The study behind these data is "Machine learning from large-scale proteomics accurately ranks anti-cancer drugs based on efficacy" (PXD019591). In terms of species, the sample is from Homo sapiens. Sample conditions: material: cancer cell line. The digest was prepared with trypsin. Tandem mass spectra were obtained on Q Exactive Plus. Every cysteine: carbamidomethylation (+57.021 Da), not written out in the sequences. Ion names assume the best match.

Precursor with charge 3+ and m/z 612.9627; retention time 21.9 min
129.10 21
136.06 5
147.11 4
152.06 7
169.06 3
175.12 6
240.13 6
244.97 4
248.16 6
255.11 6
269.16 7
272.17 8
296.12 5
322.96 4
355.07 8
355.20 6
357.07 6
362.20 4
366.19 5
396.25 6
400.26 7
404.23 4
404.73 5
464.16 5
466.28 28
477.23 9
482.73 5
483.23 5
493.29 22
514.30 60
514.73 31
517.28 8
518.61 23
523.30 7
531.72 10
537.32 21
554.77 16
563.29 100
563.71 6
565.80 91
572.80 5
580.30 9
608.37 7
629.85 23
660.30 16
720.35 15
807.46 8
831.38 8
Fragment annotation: 175.12 = y1, 272.17 = y2, 400.26 = y3, 537.32 = y4, 269.16 = y4^2+, 608.37 = y5, 807.46 = y8, 404.23 = y8^2+, 517.28 = y10^2+, 565.80 = y11^2+, 629.85 = y12^2+, 169.06 = b2-17, 255.11 = b3-98, 580.30 = prec-98^3+, 355.20 = int. PEK
Best hit: ANS(+79.97)PEKPPEAGAAHKPR
Match probability: 99%
Monoisotopic mass: 1835.8680 Da; Precursor mass error: -0.9 ppm; Explained intensity: 31%; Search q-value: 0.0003; From protein: Leucine-rich repeat and WD repeat-containing protein 1 (LRWD1, Q9UFC0); Residues: 210-226; Species: Homo sapiens; Residues the ladder does not order: A1-E5, P8-E9, A10-A12